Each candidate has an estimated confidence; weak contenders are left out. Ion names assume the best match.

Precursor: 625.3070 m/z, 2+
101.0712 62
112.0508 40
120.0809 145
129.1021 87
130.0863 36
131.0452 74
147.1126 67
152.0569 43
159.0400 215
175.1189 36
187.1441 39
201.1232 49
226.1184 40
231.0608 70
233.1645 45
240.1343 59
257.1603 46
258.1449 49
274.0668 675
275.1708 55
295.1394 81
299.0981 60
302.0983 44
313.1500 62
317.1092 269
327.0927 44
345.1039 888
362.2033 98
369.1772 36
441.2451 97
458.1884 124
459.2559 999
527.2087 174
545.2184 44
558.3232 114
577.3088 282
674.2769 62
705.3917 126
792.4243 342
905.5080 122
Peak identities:
147.1126: y1 +K
275.1708: y2 +Q
362.2033: y3 +S
459.2559: y4 +P
558.3232: y5 +V
705.3917: y6 +F
792.4243: y7 +S
905.5080: y8 +L
159.0400: b1 +[Carbamyl]-D
274.0668: b2 +D
345.1039: b3 +A
458.1884: b4 +L
545.2184: b5 +S
129.1021: y1-H2O
130.0863: y1-NH3
257.1603: y2-H2O
258.1449: y2-NH3
441.2451: y4-H2O
327.0927: b3-H2O
527.2087: b5-H2O
674.2769: b6-H2O
131.0452: a1
317.1092: a3
201.1232: internal-LS
295.1394: internal-PSQ-H2O
313.1500: internal-PSQ
101.0712: Imm-Q
120.0809: Imm-F
Peptide candidates:
* [Carbamyl]-DDALSFVPSQK	high
Mods: carbamylation on the N-terminus
Theoretical neutral mass: 1248.5986 Da
Matched intensity: 87%
Protein: A-kinase anchor protein 13 (AKAP13, Q12802)
Taxon: Homo sapiens

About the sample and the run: The origin of the sample is Homo sapiens. Experimental condition: method: Q Exactive. The digest was prepared with trypsin. Fragmentation method: HCD.